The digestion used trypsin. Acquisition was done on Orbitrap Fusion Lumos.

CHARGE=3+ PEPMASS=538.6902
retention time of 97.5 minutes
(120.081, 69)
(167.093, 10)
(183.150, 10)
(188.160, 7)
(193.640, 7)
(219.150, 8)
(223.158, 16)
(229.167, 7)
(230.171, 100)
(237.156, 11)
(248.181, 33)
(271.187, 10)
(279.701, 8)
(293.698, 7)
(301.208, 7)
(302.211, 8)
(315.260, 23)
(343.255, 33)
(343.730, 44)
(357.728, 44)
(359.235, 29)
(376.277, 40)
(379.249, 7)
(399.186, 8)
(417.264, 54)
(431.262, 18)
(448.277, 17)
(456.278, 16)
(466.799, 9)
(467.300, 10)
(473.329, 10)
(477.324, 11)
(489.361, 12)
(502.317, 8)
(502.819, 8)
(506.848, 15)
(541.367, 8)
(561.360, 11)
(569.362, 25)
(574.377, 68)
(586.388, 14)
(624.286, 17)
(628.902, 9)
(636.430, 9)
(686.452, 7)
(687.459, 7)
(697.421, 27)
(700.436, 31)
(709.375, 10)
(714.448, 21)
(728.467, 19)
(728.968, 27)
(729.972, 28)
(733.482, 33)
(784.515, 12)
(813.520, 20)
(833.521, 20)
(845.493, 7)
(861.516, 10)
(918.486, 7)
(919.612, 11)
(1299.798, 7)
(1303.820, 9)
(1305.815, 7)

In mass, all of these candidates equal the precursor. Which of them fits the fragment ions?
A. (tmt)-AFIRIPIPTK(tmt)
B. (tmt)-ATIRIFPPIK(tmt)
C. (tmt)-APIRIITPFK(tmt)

(tmt)-AFIRIPIPTK(tmt), option A. The matched b and y ions number 9 for A, 4 for B and 2 for C.

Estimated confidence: 99%
Explained peaks: intact tag at 230.171 | immonium F at 120.081 | y3 at 574.377 | internal FIR at 417.264 | y1 at 376.277 | b4-NH3 at 700.436 | b4++ at 359.235 | b5-NH3 at 813.520 | b2 at 448.277 | y5 at 784.515 | y2 at 477.324 | b3 at 561.360 | y4 at 687.459 | b1 at 301.208